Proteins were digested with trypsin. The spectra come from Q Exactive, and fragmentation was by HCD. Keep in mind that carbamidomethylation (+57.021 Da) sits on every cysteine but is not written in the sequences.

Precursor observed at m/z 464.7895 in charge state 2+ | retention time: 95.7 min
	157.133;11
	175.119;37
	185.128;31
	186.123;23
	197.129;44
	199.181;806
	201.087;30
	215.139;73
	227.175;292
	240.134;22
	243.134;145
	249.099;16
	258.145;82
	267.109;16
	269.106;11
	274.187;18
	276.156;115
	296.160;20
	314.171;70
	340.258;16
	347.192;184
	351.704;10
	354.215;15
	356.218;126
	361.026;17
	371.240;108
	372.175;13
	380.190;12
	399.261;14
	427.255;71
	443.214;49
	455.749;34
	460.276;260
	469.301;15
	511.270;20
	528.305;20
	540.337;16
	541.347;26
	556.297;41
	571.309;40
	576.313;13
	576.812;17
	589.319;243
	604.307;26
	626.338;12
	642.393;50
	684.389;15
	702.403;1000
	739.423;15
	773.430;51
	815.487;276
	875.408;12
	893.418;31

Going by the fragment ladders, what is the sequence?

Precursor m/z 464.7895, charge 2+, neutral mass 927.564 Da.

The y series goes from the C-terminus, and its starting value is water plus a proton (19.018):
y2 276.156: +257.138 = a mass that would fit E + K, or R + T
y3 347.192: +71.036 = A
y4 460.276: +113.084 = L/I
y5 589.319: +129.043 = E
y6 702.403: +113.084 = L/I
y7 815.487: +113.084 = L/I
MH+ exceeds the last y ion by 113.08, corresponding to L/I

b ladder as read from the N-terminus, with a proton (1.007) as the base:
b2 227.175: +226.168 = possibly L/I + L/I
b3 340.258: +113.083 = L/I
b4 469.301: +129.043 = E

Sequence with mass gaps: LLLELA[257.138 Da]. I and L are not distinguished.

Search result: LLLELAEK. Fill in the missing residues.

Gap 257.138 -> EK (257.138)
Peptide mass: 927.564 Da (calculated).

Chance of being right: 99%
Fragment annotation: 157.133 (internal LA-CO) | 185.128 (internal LA) | 199.181 (a2+) | 201.087 (internal AE) | 215.139 (internal LE-CO) | 227.175 (b2+) | 243.134 (internal LE) | 258.145 (y2-H2O+) | 276.156 (y2+) | 296.160 (internal ELA-H2O) | 314.171 (internal ELA) | 340.258 (b3+) | 347.192 (y3+) | 351.704 (y6++) | 356.218 (internal LLE) | 427.255 (internal LELA) | 443.214 (internal ELAE) | 460.276 (y4+) | 469.301 (b4+) | 571.309 (y5-H2O+) | 589.319 (y5+) | 684.389 (y6-H2O+) | 702.403 (y6+) | 815.487 (y7+)